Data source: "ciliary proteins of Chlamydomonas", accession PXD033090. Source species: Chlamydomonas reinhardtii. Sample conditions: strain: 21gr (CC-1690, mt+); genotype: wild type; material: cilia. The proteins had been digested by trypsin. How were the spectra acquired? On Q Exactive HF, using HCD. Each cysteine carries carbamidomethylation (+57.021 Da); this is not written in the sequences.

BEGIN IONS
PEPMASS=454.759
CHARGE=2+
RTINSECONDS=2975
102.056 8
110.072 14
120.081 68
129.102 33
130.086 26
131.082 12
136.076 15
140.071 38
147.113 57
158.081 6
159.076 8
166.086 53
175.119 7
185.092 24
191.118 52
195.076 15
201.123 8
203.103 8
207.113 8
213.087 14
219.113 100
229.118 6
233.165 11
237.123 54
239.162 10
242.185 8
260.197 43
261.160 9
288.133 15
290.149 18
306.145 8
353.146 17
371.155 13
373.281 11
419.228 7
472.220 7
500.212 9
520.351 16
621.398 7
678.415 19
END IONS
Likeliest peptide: ETGTFILK
Reliability: 99%
Calculated monoisotopic mass: 907.5015 Da
Peak annotations: 102.056 a1, 120.081 immonium F, 129.102 y1-18, 130.086 y1-17, 147.113 y1, 203.103 a2, 213.087 b2-18, 242.185 y2-18, 260.197 y2, 288.133 int(GTF-18), 306.145 int(GTF), 371.155 b4-18, 373.281 y3, 419.228 int(GTFI), 520.351 y4, 621.398 y5, 678.415 y6